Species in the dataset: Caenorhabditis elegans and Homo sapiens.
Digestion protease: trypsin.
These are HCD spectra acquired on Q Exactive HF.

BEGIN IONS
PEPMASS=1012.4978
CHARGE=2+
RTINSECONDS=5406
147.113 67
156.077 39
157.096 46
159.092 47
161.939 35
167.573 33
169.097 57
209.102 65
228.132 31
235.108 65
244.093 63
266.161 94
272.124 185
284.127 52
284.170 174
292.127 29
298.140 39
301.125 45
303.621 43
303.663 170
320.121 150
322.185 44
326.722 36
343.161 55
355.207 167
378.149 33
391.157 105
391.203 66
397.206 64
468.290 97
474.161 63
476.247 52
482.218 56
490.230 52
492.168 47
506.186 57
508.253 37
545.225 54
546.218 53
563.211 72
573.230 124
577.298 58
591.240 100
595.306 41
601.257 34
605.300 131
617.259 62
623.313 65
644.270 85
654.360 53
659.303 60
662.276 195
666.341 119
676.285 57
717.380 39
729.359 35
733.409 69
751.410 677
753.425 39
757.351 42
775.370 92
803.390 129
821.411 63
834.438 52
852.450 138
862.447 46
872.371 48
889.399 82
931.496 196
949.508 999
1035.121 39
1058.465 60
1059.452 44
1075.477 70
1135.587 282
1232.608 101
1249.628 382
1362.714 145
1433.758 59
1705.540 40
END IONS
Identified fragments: y1 = 147.11, b2 = 157.10, Imm-W = 159.09, AH internal = 209.10, IN internal = 228.13, GDA internal = 244.09, y2-H2O = 266.16, b3 = 272.12, y2 = 284.17, GDF internal = 320.12, IAH internal = 322.19, y3 = 355.21, FGDA internal = 391.16, PGEI internal = 397.21, y4 = 468.29, b6-H2O = 573.23, b6 = 591.24, PTPGEI internal = 595.31, PGEIAH internal = 605.30, b7-H2O = 644.27, y6 = 654.36, b7 = 662.28, y13^2+ = 717.38, y7-H2O = 733.41, y7 = 751.41, b8-H2O = 757.35, b8 = 775.37, y15^2+ = 803.39, y8-H2O = 834.44, y8 = 852.45, b9-NH3 = 872.37, b9 = 889.40, y9-H2O = 931.50, y9 = 949.51, b10-NH3 = 1058.47, b10 = 1075.48, y10 = 1135.59, y11-NH3 = 1232.61, y11 = 1249.63, y12 = 1362.71, y13 = 1433.76
Sequences that fit:
- VGDFGDAINWPTPGEIAHK (confidence 99%)
Share of listed intensity explained: 73%; Cleavages seen: 15 of 18; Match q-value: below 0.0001; Protein: La-related protein 1 (LARP1, Q6PKG0); Neutral mass: 2022.981 Da; Order taken from the database: V1-G2, G5-D6, G14-E15